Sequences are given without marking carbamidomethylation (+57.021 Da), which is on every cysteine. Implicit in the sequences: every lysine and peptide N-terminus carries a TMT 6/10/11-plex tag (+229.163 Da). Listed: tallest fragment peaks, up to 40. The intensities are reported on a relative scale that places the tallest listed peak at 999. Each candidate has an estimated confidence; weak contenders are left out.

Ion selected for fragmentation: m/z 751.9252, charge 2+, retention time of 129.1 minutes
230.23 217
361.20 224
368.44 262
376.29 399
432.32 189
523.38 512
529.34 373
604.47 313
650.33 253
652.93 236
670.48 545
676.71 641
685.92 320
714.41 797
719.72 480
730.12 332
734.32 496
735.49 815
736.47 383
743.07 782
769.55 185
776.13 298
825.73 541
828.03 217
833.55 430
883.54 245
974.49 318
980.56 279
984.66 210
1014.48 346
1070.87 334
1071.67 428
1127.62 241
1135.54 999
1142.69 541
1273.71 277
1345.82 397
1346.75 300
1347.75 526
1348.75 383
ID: MASTNVFFK
Reliability: very strong
Other candidates: nothing close
PTMs: only the fixed ones; Calculated mass: 1501.8369 Da; Backbone bonds with an ion: 8 of 8; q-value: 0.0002; From protein: CD109 antigen (Cd109, Q8R422); Position in protein: 342-350; Organism: Mus musculus
Peak assignments: [(361.20, "b1"), (376.29, "y1"), (432.32, "b2"), (523.38, "y2"), (670.48, "y3"), (734.32, "b5"), (743.07, "p-18^2"), (769.55, "y4"), (833.55, "b6"), (883.54, "y5"), (980.56, "b7"), (984.66, "y6"), (1071.67, "y7"), (1127.62, "b8"), (1142.69, "y8")]

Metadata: Sample from Mus musculus. Recorded for this sample: strain: NIH3T3; material: cell lysate; extract: biotinylated 20(S)-hydroxycholesterol probe pulldown; method: TMT6plex labelling, real-time search. For digestion, trypsin was used. Method used for fragmentation: CID. MS2 resolution: low (0.5 m/z tolerance).